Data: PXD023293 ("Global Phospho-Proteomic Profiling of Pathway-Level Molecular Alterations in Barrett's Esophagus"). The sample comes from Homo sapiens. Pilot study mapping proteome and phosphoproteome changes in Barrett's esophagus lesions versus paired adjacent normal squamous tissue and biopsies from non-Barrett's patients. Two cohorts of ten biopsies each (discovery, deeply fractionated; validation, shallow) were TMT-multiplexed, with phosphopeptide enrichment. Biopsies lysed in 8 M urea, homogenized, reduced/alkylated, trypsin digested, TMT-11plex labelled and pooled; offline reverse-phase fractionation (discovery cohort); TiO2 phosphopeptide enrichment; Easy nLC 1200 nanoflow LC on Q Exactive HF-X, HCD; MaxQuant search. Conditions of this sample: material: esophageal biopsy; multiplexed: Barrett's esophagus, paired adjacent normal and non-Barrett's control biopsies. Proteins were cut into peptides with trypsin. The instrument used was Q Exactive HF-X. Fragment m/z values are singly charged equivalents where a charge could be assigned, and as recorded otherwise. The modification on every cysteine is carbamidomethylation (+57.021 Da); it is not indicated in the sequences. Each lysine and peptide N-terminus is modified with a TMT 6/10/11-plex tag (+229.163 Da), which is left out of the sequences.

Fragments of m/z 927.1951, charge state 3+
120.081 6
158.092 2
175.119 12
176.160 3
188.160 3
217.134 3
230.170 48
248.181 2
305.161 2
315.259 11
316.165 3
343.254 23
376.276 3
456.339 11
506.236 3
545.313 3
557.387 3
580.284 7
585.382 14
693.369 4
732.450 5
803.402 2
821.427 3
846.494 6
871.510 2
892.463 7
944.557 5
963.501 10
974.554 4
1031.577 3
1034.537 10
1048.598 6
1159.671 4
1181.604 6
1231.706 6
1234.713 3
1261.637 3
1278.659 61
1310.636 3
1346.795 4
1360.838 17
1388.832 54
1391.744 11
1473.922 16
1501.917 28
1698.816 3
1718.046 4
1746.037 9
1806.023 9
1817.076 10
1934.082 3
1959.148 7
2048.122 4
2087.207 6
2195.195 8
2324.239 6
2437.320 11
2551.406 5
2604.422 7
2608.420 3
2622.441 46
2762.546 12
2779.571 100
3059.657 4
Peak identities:
120.081: immonium F
158.092: y1-NH3
175.119: y1
230.170: cleaved tag
305.161: y2-NH3
315.259: a1
316.165: internal-PFA
343.254: b1
456.339: b2
506.236: y4-NH3
557.387: a3
580.284: y5
585.382: b3
693.369: y6
732.450: b4
821.427: y7
846.494: b5
892.463: y8
944.557: b13²⁺
963.501: y9
974.554: b6
1031.577: b7
1034.537: y10
1181.604: y11
1261.637: y12-NH3
1278.659: y12
1360.838: a8
1388.832: b8
1391.744: y13
1473.922: a9
1501.917: b9
1718.046: a11
1746.037: b11
1806.023: y15
1817.076: b12
1934.082: y16
1959.148: b14
2048.122: y17
2087.207: b15
2195.195: y18
2324.239: y19
2437.320: y20
2779.571: precursor
Peptide: LLEFNQGKLPFAAAQIGNSFR
ID confidence: 99%
Not ruled out: none found
Modified residues: only the fixed ones | Molecular formula: C123[13C]8H205N31[15N]2O33 | Calculated mass: 2778.5587 Da | Observed mass: 2778.563 Da | Order not fixed by the main ion series: G17-F20